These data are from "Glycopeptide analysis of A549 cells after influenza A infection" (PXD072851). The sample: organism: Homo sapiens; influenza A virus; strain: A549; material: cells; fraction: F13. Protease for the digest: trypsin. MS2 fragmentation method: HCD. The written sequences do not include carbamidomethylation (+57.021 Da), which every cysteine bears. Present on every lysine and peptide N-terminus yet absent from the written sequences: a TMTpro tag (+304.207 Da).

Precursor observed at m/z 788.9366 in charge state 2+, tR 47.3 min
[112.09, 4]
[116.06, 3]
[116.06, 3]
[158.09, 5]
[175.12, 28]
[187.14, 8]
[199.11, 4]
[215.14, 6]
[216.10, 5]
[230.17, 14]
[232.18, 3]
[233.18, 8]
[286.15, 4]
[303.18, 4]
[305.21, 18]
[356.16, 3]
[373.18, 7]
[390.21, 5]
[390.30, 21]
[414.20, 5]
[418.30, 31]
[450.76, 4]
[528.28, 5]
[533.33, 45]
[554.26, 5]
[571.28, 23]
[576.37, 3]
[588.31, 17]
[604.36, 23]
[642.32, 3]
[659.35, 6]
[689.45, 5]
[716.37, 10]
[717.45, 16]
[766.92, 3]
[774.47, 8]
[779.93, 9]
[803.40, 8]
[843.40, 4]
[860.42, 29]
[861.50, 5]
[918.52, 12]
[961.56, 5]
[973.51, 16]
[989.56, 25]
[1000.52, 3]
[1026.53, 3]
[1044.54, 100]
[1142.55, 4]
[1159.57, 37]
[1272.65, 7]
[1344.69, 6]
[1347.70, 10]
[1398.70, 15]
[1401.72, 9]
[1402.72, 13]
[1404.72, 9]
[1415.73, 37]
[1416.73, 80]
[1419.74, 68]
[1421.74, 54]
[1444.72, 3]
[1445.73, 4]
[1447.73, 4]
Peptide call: IDALGSGAPTSQR
ID confidence: very high
Alternative assignments: none found
Intensity explained: 59%; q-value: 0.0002
Peaks accounted for:
1044.54	y11
533.33	b2
1159.57	y12
418.30	b1
860.42	y9
175.12	y1
989.56	b8
571.28	y5-NH3
604.36	b3
390.30	a1
305.21	cleaved tag
588.31	y5
717.45	b4
973.51	y10
918.52	b7
716.37	y7
779.93	precursor-H2O^2
803.40	y8
774.47	b5
373.18	y3-NH3
659.35	y6
414.20	int. PTSQ
961.56	a8
390.21	y3
216.10	int. SQ
689.45	a4
158.09	y1-NH3
861.50	b6
843.40	y9-NH3
1142.55	y12-NH3
303.18	y2
112.09	imm(R-NH3)
286.15	y2-NH3
199.11	int. PT
576.37	a3
1026.53	y11-H2O
642.32	y6-NH3